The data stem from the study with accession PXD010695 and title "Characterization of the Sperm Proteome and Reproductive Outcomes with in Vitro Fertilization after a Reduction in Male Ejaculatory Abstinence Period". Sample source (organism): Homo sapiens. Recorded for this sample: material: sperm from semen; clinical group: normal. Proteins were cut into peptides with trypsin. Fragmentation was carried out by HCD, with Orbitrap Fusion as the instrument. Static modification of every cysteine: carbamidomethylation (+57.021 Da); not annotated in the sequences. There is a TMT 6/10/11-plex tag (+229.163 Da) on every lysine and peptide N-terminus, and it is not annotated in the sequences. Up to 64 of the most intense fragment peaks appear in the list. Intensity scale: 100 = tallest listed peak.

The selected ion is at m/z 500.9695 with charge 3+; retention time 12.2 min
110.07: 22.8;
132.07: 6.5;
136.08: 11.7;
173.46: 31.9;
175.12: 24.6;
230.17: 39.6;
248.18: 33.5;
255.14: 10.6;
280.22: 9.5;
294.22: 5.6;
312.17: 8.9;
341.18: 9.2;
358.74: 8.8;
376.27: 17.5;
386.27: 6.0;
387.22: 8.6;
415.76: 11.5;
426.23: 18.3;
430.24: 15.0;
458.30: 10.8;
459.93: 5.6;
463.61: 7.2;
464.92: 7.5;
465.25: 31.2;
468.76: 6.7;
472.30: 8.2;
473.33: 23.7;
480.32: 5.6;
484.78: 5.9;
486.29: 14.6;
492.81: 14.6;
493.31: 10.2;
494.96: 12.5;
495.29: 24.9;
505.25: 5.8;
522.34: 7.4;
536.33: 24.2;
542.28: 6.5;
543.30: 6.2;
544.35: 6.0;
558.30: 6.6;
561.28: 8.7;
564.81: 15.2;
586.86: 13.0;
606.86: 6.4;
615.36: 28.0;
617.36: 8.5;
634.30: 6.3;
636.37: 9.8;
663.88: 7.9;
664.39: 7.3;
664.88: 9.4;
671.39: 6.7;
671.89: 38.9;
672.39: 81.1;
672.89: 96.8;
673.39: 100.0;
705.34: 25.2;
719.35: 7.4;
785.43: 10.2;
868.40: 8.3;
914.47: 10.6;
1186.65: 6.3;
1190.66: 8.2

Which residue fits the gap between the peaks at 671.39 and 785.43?
The gap amounts to 114.04; the matching residue is asparagine (N) at residue mass 114.04.

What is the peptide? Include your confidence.
1. KENIQTGPR, probability 0.99

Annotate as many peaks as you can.
y1 175.12
y4 430.24
y5 558.30
y6 671.39
y7 785.43
y8 914.47
b1 2+ 294.22
b2 2+ 358.74
b3 2+ 415.76
b4 2+ 472.30
b5 2+ 536.33
b6 2+ 586.86
b7 2+ 615.36
y2-NH3 255.14
y3-NH3 312.17
precursor-H2O 3+ 494.96
precursor-NH3 3+ 495.29
cleaved tag 230.17

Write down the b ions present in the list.
b1, b2, b3, b4, b5, b6 and b7.